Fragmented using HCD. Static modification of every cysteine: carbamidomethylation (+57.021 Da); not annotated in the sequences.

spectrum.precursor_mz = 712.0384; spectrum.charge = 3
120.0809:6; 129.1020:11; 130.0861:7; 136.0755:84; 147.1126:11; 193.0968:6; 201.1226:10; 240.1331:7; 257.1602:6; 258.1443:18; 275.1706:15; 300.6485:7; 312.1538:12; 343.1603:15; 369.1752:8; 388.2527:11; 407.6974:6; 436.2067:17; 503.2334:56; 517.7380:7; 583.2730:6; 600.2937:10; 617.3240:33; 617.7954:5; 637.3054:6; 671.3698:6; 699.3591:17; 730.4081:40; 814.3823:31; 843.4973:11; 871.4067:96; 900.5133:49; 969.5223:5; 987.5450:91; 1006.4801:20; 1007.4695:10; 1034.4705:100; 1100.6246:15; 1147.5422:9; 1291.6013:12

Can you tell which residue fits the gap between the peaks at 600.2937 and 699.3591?
The peaks are 99.0654 apart, matching valine (V) with residue mass 99.0684.

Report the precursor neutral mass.
First m/z − 1.00728, then × 3: 2133.093 Da.

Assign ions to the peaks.
- b10, 1034.47
- b9, 871.41
- y9, 987.55
- Y immonium, 136.08
- b5, 503.23
- y8, 900.51
- y6, 730.41
- y5, 617.32
- b8, 814.38
- a10, 1006.48
- y2-17, 258.14
- b7, 699.36
- b9^2, 436.21
- int. LND, 343.16
- y2, 275.17
- y10, 1100.62
- int. PVD, 312.15
- b13, 1291.60
- y7, 843.50
- y1-18, 129.10
- y3, 388.25
- y1, 147.11
- int. IS, 201.12
- b6, 600.29
- int. PVDG, 369.18
- b10^2, 517.74
- y1-17, 130.09
- b6^2, 300.65
- b8^2, 407.70
- b13-18^2, 637.31
- y2-18, 257.16
- b12^2, 617.80

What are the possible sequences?
  RGSAMPVDGYISGLLNDIQK (near certain, 99%)